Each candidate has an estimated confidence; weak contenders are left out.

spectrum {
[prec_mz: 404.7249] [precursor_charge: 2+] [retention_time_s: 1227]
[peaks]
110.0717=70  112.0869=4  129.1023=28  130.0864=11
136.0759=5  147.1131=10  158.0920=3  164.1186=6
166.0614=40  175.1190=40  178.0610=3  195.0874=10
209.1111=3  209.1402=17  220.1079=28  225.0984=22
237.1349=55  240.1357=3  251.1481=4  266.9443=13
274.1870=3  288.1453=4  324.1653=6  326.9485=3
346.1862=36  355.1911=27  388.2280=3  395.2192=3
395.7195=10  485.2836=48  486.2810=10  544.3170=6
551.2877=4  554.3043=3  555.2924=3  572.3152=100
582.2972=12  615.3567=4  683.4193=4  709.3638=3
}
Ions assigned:
ion	m/z
y1 +R	175.1190
y2 +V	274.1870
y3 +N	388.2280
y4 +P	485.2836
y5 +S	572.3152
y6 2+ +H	355.1911
b2 +VH	237.1349
b3 +S	324.1653
y1-NH3	158.0920
y5-H2O	554.3043
y5-NH3	555.2924
y6-H2O 2+	346.1862
a2	209.1402
precursor-H2O 2+	395.7195
int HS	225.0984
imm H	110.0717
imm R-NH3	112.0869
Top candidate: VHSPNVR
Conf.: high, 99%
Alternatives: none found
Formula: C34H57N13O10
Calculated mass: 807.4351 Da
Error: +0.1 ppm
Organism: Homo sapiens
Precursor neutral mass: 807.435 Da

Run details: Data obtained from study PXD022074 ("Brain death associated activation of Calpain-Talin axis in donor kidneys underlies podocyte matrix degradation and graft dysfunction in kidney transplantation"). The sample is from Homo sapiens. Enzyme used for proteolysis: trypsin. Measurements were performed with Q Exactive HF as the instrument.